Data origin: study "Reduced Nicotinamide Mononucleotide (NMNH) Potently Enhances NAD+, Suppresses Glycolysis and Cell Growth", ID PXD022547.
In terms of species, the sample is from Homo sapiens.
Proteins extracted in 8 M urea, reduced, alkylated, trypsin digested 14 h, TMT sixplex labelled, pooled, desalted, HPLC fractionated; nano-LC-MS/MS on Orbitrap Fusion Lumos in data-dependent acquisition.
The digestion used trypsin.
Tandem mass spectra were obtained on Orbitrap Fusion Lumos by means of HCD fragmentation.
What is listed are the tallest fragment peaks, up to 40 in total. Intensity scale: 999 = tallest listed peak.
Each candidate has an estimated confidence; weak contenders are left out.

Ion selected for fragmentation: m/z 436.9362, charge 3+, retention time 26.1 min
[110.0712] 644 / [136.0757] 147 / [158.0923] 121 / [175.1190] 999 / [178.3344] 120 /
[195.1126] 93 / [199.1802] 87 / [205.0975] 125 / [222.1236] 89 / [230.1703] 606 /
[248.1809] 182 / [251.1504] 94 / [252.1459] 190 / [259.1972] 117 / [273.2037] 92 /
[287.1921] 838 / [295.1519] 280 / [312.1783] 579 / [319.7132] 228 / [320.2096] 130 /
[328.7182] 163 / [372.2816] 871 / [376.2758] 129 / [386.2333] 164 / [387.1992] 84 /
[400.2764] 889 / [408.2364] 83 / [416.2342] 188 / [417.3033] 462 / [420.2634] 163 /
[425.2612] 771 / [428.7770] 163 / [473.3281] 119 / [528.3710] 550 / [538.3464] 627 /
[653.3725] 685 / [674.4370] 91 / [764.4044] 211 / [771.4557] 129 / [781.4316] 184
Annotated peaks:
* 110.0712 = Imm-H
* 158.0923 = y1-NH3
* 175.1190 = y1
* 230.1703 = intact tag
* 251.1504 = int IH
* 295.1519 = y2-NH3
* 312.1783 = y2
* 319.7132 = b4-H2O²⁺
* 328.7182 = b4²⁺
* 386.2333 = b5²⁺
* 408.2364 = y3-NH3
* 425.2612 = y3
* 528.3710 = b3
* 538.3464 = y4
* 653.3725 = y5
* 764.4044 = y6-NH3
* 771.4557 = b5
* 781.4316 = y6
Peptide matches:
  GIK(tmt)QDLIHR: 99%
Modifications: a TMT 6/10/11-plex tag on K3; Molecular formula: C55[13C]4H102N17[15N]O15; Monoisotopic mass: 1307.7877 Da; Mass error: -0.7 ppm; Explained intensity: 57%; Protein: SAP domain-containing ribonucleoprotein (SARNP, P82979); Location: 29-37; Observed mass: 1307.787 Da